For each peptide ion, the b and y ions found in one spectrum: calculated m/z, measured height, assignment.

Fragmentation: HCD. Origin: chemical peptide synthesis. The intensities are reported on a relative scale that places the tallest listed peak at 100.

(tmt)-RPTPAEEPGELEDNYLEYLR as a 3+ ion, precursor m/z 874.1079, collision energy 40
x=175.1190 y=100 <y1>
x=193.6393 y=5 <b1^2>
x=288.2030 y=18 <y2>
x=292.6895 y=6 <b3^2>
x=341.2159 y=5 <b4^2>
x=376.7345 y=33 <b5^2>
x=386.2713 y=58 <b1>
x=441.2558 y=97 <b6^2>
x=451.2664 y=60 <y3>
x=483.3241 y=1 <b2>
x=505.7770 y=80 <b7^2>
x=554.3034 y=39 <b8^2>
x=580.3090 y=39 <y4>
x=582.8141 y=45 <b9^2>
x=584.3718 y=10 <b3>
x=647.3354 y=70 <b10^2>
x=681.4245 y=4 <b4>
x=693.3930 y=43 <y5>
x=703.8775 y=11 <b11^2>
x=752.4617 y=18 <b5>
x=768.3988 y=7 <b12^2>
x=805.8885 y=1 <y13^2>
x=825.9122 y=24 <b13^2>
x=856.4564 y=34 <y6>
x=881.5042 y=65 <b6>
x=882.9337 y=17 <b14^2>
x=970.4993 y=82 <y7>
x=1010.5468 y=51 <b7>
x=1069.4999 y=3 <y18^2>
x=1085.5262 y=46 <y8>
x=1164.6211 y=11 <b9>
x=1214.5688 y=38 <y9>
x=1223.6024 y=2 <b19^2>
x=1293.6637 y=18 <b10>
x=1327.6528 y=24 <y10>
x=1456.6954 y=5 <y11>
x=1513.7169 y=15 <y12>
x=1610.7697 y=15 <y13>
x=1650.8173 y=2 <b13>

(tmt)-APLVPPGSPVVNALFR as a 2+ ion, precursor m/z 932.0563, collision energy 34
x=175.1190 y=3 <y1>
x=301.2073 y=52 <b1>
x=398.2601 y=4 <b2>
x=506.3085 y=1 <y4>
x=511.3441 y=38 <b3>
x=578.8273 y=2 <y11^2>
x=610.4125 y=79 <b4>
x=620.3515 y=1 <y5>
x=627.3537 y=33 <y12^2>
x=676.8879 y=1 <y13^2>
x=719.4199 y=2 <y6>
x=781.9563 y=3 <y15^2>
x=915.5411 y=5 <y8>
x=948.5716 y=2 <b8>
x=1059.5946 y=2 <y10>
x=1156.6473 y=9 <y11>
x=1253.7001 y=100 <y12>
x=1352.7686 y=8 <y13>
x=1465.8525 y=1 <y14>
x=1562.9053 y=24 <y15>

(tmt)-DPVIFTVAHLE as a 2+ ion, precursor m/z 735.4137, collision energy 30
x=261.1445 y=4 <y2>
x=345.1971 y=22 <b1>
x=398.2034 y=37 <y3>
x=469.2405 y=15 <y4>
x=541.3184 y=5 <b3>
x=568.3090 y=4 <y5>
x=605.3451 y=100 <b9^2>
x=654.4024 y=11 <b4>
x=661.8871 y=63 <b10^2>
x=669.3566 y=3 <y6>
x=801.4708 y=9 <b5>
x=816.4250 y=3 <y7>
x=902.5185 y=14 <b6>
x=1001.5869 y=17 <b7>
x=1072.6240 y=59 <b8>
x=1125.6302 y=7 <y10>
x=1209.6830 y=1 <b9>

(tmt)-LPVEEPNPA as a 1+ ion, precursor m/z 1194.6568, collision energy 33
x=187.1077 y=28 <y2>
x=301.1506 y=5 <y3>
x=343.2543 y=99 <b1>
x=398.2034 y=31 <y4>
x=440.3070 y=12 <b2>
x=527.2460 y=3 <y5>
x=539.3754 y=29 <b3>
x=668.4180 y=55 <b4>
x=797.4606 y=100 <b5>
x=852.4098 y=22 <y8>
x=894.5134 y=7 <b6>
x=1008.5563 y=26 <b7>
x=1105.6091 y=2 <b8>

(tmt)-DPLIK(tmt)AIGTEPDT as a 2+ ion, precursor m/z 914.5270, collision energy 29
x=235.0925 y=3 <y2>
x=332.1452 y=33 <y3>
x=345.1971 y=74 <b1>
x=442.2499 y=2 <b2>
x=461.1878 y=2 <y4>
x=548.8602 y=21 <b6^2>
x=555.3340 y=6 <b3>
x=605.4022 y=40 <b7^2>
x=619.2570 y=2 <y6>
x=633.9129 y=13 <b8^2>
x=668.4180 y=8 <b4>
x=684.4368 y=20 <b9^2>
x=732.3410 y=2 <y7>
x=742.4321 y=2 <y12^2>
x=748.9581 y=100 <b10^2>
x=797.4844 y=5 <b11^2>
x=854.9979 y=47 <b12^2>
x=1025.6759 y=3 <b5>
x=1096.7130 y=3 <b6>
x=1160.6360 y=3 <y9>
x=1209.7971 y=3 <b7>
x=1266.8186 y=1 <b8>
x=1273.7201 y=1 <y10>
x=1367.8662 y=1 <b9>
x=1483.8569 y=8 <y12>
x=1496.9088 y=3 <b10>

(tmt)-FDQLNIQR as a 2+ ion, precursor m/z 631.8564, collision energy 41
x=175.1190 y=90 <y1>
x=303.1775 y=15 <y2>
x=377.2386 y=21 <b1>
x=416.2616 y=11 <y3>
x=492.2656 y=92 <b2>
x=530.3045 y=12 <y4>
x=620.3242 y=100 <b3>
x=643.3886 y=10 <y5>
x=733.4082 y=50 <b4>
x=771.4471 y=82 <y6>
x=847.4511 y=88 <b5>
x=886.4741 y=22 <y7>
x=960.5352 y=11 <b6>

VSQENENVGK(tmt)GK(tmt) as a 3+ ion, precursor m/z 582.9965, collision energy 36
x=187.1077 y=5 <b2>
x=376.2757 y=8 <y1>
x=395.7812 y=10 <y3^2>
x=424.2919 y=100 <y4^2>
x=433.2972 y=20 <y2>
x=444.2089 y=4 <b4>
x=473.8261 y=26 <y5^2>
x=530.8476 y=46 <y6^2>
x=595.3689 y=37 <y7^2>
x=652.3903 y=54 <y8^2>
x=716.9116 y=50 <y9^2>
x=780.9409 y=13 <y10^2>
x=824.4570 y=21 <y11^2>
x=847.5765 y=5 <y4>

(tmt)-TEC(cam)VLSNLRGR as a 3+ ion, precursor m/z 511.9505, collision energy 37
x=175.1190 y=72 <y1>
x=194.6244 y=2 <y3^2>
x=232.1404 y=18 <y2>
x=251.1664 y=6 <y4^2>
x=308.1879 y=5 <y5^2>
x=331.2179 y=7 <b1>
x=351.7039 y=8 <y6^2>
x=388.2415 y=3 <y3>
x=408.2459 y=11 <y7^2>
x=457.7802 y=5 <y8^2>
x=460.2605 y=44 <b2>
x=501.3256 y=3 <y4>
x=537.7955 y=28 <y9^2>
x=602.3168 y=22 <y10^2>
x=615.3685 y=8 <y5>
x=620.2911 y=100 <b3>
x=651.8555 y=8 <b9^2>
x=680.3662 y=52 <b10^2>
x=702.4006 y=21 <y6>
x=719.3596 y=78 <b4>
x=815.4846 y=13 <y7>
x=832.4436 y=12 <b5>
x=914.5530 y=3 <y8>
x=919.4756 y=6 <b6>
x=1033.5186 y=3 <b7>
x=1074.5836 y=3 <y9>
x=1203.6262 y=4 <y10>

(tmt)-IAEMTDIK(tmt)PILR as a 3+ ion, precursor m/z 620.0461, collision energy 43
x=175.1190 y=100 <y1>
x=288.2030 y=10 <y2>
x=343.2543 y=56 <b1>
x=401.2871 y=4 <y3>
x=414.2914 y=40 <b2>
x=428.3025 y=8 <y5^2>
x=484.8445 y=92 <y6^2>
x=498.3398 y=53 <y4>
x=542.3580 y=8 <y7^2>
x=543.3340 y=64 <b3>
x=592.8818 y=5 <y8^2>
x=658.4021 y=13 <y9^2>
x=674.3745 y=23 <b4>
x=680.8992 y=50 <b8^2>
x=722.9234 y=7 <y10^2>
x=729.4255 y=4 <b9^2>
x=758.4420 y=25 <y11^2>
x=775.4221 y=9 <b5>
x=785.9676 y=7 <b10^2>
x=842.5096 y=10 <b11^2>
x=855.5977 y=8 <y5>
x=890.4491 y=64 <b6>
x=968.6818 y=16 <y6>
x=1003.5331 y=9 <b7>
x=1083.7087 y=7 <y7>
x=1184.7565 y=9 <y8>
x=1315.7969 y=8 <y9>
x=1444.8395 y=3 <y10>
x=1515.8766 y=6 <y11>